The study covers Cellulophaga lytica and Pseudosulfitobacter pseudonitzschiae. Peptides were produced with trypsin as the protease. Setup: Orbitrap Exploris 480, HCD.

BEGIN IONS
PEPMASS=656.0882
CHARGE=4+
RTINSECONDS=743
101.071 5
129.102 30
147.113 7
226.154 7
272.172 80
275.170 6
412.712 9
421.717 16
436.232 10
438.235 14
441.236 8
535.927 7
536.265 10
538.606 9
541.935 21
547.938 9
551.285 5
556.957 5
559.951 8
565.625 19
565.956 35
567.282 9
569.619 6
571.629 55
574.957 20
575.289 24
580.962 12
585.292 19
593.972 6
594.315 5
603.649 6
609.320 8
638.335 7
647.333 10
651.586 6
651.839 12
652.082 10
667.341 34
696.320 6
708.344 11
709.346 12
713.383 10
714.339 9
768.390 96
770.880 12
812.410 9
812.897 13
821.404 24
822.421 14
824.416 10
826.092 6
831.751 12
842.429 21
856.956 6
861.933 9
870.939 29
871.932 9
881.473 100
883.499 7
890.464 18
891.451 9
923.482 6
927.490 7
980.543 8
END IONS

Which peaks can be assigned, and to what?
881.47: y7, 768.39: y6, 667.34: y5, 129.10: y1-H2O, 870.94: b15²⁺, 821.40: b14²⁺, 842.43: b7, 585.29: b5, 890.46: y15²⁺, 421.72: b7²⁺, 438.24: y3, 812.90: b14-NH3²⁺, 651.84: p-NH3⁴⁺, 580.96: b15³⁺, 770.88: b13²⁺, 831.75: y21³⁺, 713.38: b6, 824.42: b7-H2O, 412.71: b7-H2O²⁺, 567.28: b5-H2O, 547.94: b14³⁺, 861.93: b15-H2O²⁺, 980.54: y8, 441.24: y7²⁺, 927.49: b16²⁺, 147.11: y1, 226.15: b2, 593.97: y15³⁺, 275.17: y2, 651.59: p-H2O⁴⁺, 101.07: Imm-Q

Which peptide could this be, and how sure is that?
KPEETKEPETKENTVITTQYQK - near certain, 99%

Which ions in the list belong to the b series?
b2, b5, b6, b7, b13, b14, b15 and b16.